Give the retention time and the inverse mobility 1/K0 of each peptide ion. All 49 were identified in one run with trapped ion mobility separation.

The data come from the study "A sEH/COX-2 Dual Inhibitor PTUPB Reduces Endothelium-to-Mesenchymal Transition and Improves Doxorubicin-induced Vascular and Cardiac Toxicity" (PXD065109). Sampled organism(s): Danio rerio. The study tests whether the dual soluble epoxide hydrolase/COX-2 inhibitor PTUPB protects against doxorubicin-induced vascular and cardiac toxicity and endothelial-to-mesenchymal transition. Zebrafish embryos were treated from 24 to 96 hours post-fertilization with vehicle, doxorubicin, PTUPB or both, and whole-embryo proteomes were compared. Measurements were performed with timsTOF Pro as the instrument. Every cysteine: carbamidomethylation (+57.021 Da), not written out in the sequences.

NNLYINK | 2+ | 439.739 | 25.0 min | 0.767
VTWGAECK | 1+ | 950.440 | 25.4 min | 1.106
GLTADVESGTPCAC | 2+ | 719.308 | 38.6 min | 0.926
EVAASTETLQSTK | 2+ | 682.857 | 54.4 min | 0.974
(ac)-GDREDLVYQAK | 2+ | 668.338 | 56.1 min | 0.930
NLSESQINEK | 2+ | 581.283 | 23.0 min | 0.858
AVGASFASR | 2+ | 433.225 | 24.7 min | 0.757
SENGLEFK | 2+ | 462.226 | 28.1 min | 0.762
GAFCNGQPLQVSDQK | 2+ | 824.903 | 56.8 min | 1.013
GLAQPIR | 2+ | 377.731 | 25.5 min | 0.713
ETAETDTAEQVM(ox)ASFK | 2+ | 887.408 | 56.0 min | 1.033
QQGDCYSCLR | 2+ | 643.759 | 24.6 min | 0.898
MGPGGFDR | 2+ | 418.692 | 25.8 min | 0.738
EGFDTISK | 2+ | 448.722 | 27.2 min | 0.770
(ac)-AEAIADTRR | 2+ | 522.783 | 56.9 min | 0.846
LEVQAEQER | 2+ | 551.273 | 23.0 min | 0.852
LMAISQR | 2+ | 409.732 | 26.7 min | 0.766
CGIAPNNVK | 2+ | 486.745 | 23.2 min | 0.816
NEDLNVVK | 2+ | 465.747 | 26.3 min | 0.796
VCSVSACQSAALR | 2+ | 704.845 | 55.9 min | 0.946
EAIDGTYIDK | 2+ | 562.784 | 56.3 min | 0.844
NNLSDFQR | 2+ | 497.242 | 26.3 min | 0.804
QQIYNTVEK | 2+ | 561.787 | 24.8 min | 0.868
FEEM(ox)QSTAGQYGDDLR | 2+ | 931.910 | 55.6 min | 1.068
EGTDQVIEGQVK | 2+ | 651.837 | 54.7 min | 0.905
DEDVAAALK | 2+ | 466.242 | 55.7 min | 0.777
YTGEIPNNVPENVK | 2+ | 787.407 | 55.9 min | 0.991
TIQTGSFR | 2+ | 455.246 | 25.7 min | 0.741
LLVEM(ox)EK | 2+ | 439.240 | 25.5 min | 0.773
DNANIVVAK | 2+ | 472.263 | 25.1 min | 0.781
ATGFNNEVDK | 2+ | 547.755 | 23.1 min | 0.830
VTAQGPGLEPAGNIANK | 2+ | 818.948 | 56.5 min | 1.017
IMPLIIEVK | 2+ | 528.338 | 68.2 min | 0.850
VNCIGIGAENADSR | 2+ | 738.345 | 56.5 min | 0.952
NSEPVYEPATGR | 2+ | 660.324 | 54.8 min | 0.892
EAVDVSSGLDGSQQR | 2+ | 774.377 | 54.5 min | 0.978
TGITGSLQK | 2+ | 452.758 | 25.1 min | 0.764
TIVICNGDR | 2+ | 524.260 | 26.4 min | 0.825
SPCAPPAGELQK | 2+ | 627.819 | 55.2 min | 0.896
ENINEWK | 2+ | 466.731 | 26.6 min | 0.782
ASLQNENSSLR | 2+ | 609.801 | 23.3 min | 0.863
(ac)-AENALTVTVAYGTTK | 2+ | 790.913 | 53.4 min | 1.084
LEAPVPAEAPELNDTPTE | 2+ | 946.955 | 49.5 min | 1.087
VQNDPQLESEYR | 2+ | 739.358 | 55.4 min | 0.955
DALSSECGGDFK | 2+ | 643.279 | 54.2 min | 0.906
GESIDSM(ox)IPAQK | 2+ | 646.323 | 54.5 min | 0.902
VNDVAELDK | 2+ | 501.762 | 26.0 min | 0.804
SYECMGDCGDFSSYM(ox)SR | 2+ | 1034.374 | 55.8 min | 1.116
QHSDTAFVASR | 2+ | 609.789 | 22.8 min | 0.880